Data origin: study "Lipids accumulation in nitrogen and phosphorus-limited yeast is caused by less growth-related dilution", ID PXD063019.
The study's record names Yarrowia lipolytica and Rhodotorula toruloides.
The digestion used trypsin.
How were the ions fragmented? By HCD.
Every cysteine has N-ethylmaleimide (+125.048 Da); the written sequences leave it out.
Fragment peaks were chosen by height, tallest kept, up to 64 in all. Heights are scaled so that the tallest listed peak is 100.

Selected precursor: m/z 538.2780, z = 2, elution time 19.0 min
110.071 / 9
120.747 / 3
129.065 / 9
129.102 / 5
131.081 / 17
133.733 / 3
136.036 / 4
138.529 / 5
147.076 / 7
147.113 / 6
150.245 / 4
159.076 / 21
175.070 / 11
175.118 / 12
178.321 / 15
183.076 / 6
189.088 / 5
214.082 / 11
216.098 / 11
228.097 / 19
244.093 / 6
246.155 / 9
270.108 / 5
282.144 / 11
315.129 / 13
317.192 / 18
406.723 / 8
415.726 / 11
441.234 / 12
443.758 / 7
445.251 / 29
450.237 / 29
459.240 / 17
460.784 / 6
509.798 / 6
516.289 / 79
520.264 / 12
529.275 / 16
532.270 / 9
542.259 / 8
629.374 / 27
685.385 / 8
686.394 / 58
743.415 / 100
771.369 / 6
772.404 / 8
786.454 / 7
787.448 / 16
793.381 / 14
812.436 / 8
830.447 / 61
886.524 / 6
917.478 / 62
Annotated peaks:
a2: 131.081
int SS-CO: 147.076
b2: 159.076
int SS: 175.070
y1: 175.118
b3-H2O: 228.097
y2: 246.155
b4-H2O: 315.129
y3: 317.192
y9-H2O²⁺: 406.723
y9²⁺: 415.726
y4: 445.251
y10-H2O²⁺: 450.237
y10²⁺: 459.240
y5: 516.289
prec-H2O²⁺: 529.275
b7-H2O: 542.259
y6: 629.374
y7: 686.394
y8: 743.415
y9-H2O: 812.436
y9: 830.447
y10: 917.478
ID: ASSSGGLAQAAR
Estimated confidence: 0.99
PTMs: none | Formula: C42H74N16O17 | Monoisotopic mass: 1074.5418 Da | Explained intensity: 73% | Measured neutral mass: 1074.541 Da | Order taken from the database: A1-S2